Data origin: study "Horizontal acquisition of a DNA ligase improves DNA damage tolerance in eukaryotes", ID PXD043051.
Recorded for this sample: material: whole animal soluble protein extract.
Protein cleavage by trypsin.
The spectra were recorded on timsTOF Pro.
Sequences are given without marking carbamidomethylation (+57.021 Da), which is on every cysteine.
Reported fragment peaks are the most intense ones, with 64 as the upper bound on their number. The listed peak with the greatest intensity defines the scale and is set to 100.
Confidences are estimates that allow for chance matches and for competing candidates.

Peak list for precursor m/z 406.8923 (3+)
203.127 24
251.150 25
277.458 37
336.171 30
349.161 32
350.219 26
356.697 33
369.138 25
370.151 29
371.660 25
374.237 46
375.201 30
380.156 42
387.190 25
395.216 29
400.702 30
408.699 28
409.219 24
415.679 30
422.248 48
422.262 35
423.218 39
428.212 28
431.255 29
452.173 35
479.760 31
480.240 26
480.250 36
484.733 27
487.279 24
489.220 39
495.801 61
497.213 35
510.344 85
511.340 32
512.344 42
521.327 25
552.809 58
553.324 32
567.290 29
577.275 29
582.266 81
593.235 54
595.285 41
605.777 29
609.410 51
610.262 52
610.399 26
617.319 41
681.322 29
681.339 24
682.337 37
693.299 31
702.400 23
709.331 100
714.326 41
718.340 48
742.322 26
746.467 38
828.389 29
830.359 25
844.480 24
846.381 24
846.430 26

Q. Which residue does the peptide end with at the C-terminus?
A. Lysine [K].

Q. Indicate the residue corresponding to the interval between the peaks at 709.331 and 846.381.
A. That is a gap of 137.050, so it matches histidine (H) (residue mass 137.059).

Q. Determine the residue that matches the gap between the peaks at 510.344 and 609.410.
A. The peaks are 99.066 apart, matching valine (V) with residue mass 99.068.

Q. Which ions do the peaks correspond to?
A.
350.22	VHL internal
422.25	y(7)-H2O(2+)
431.26	y(7)(2+)
480.24	b(8)(2+)
487.28	HVHL internal
489.22	DHVH internal
510.34	y(4)
552.81	y(9)(2+)
582.27	a(5)
593.24	b(5)-NH3
609.41	y(5)
610.26	b(5)
709.33	b(6)
746.47	y(6)
828.39	b(7)-H2O
844.48	y(7)-NH3
846.38	b(7)

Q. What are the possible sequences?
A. NDKDHVHLLK
Probability: 0.99

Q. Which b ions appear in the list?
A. b5, b6, b7 and b8.

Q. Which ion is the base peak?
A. Ion b(6) is the peak at m/z 709.331: the first 6 residues (NDKDHV), charge 1+.

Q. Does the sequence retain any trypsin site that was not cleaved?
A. After K3; 1 in total.